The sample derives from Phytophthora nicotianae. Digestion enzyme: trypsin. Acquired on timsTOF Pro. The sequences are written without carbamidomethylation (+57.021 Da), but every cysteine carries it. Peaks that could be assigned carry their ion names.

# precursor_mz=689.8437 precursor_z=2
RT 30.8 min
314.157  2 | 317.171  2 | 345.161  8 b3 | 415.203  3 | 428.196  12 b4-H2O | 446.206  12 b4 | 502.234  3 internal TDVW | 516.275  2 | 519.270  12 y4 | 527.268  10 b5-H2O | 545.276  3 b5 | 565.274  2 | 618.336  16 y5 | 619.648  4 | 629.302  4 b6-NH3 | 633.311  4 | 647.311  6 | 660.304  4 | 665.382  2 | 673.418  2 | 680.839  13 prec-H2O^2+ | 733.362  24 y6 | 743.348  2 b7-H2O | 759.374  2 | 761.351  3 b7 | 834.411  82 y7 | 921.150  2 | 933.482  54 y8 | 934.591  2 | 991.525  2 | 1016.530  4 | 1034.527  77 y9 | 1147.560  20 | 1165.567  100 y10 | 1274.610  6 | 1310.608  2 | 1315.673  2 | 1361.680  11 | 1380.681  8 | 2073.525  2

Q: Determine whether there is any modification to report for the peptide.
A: The answer is no.

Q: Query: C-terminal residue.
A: R = arginine.

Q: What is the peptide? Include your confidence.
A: NVMTVTDVWTGR [99%]

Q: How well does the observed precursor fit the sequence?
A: Theory gives m/z 689.8428; the error is then +1.3 ppm.

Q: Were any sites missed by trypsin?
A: It has none.